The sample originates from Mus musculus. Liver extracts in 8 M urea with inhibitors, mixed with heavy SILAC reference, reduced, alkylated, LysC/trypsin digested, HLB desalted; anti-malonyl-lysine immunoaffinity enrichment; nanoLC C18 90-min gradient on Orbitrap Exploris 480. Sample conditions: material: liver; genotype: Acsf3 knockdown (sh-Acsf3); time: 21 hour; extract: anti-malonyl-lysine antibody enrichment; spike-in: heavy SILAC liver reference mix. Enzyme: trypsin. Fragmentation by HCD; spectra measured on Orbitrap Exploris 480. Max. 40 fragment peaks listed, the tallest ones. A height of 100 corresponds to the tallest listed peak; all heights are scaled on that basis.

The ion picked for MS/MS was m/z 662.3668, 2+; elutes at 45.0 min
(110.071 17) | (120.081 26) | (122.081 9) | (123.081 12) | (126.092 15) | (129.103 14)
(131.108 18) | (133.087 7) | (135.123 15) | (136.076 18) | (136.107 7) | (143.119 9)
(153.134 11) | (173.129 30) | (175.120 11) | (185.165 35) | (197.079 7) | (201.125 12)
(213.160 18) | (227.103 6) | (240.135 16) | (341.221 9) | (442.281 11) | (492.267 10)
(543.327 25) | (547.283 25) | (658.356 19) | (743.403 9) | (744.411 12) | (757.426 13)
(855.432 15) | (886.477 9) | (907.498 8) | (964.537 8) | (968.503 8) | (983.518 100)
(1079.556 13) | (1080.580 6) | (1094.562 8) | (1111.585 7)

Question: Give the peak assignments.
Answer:
175.12	y1
442.28	y4
543.33	y5
658.36	y6
757.43	y7
886.48	y8
983.52	y9
492.27	y9(2+)
1111.59	y10
213.16	b2
341.22	b3
1094.56	y10-NH3
547.28	y10-H2O(2+)
185.17	a2
227.10	int. PE

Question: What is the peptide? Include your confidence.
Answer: {"VIQPEVDTPLGR": 0.99}

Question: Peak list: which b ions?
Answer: b2 and b3.

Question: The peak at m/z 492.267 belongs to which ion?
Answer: For m/z 492.267, the assignment is y9(2+): the last 9 residues (PEVDTPLGR), charge 2+.

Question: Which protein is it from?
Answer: Carboxylesterase 3B (Ces3b, Q8VCU1), residues 34 to 45.